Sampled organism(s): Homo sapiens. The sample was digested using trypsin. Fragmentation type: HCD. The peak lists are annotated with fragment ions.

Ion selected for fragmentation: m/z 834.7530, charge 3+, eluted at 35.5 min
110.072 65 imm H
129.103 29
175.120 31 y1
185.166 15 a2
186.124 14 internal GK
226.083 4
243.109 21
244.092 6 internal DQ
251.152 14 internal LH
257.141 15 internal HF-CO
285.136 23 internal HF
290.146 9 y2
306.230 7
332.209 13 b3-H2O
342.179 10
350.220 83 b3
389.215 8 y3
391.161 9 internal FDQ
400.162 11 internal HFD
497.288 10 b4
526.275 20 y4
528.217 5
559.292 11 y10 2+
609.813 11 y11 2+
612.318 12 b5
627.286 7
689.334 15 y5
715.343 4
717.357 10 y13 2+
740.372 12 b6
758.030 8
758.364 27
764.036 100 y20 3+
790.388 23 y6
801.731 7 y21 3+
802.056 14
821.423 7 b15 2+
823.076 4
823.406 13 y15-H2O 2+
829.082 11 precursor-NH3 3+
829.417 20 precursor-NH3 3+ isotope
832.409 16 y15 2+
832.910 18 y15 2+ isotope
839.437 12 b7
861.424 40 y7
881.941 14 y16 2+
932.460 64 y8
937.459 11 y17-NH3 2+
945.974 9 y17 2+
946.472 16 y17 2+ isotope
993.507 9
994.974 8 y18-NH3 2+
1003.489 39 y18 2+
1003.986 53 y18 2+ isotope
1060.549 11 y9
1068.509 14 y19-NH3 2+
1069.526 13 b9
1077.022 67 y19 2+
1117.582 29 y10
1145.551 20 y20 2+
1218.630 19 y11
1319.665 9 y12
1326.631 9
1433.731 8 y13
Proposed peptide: VLHFDQVTENTTGKAATYHVDR, 0.99
Modifications: none; Elemental formula: C109H168N32O36; Monoisotopic mass: 2501.2299 Da; Intensity explained: 87%; Bond coverage: 20 of 21; From protein: Serpin B3 (SERPINB3, P29508); Position in protein: 56-77; Measured neutral mass: 2501.237 Da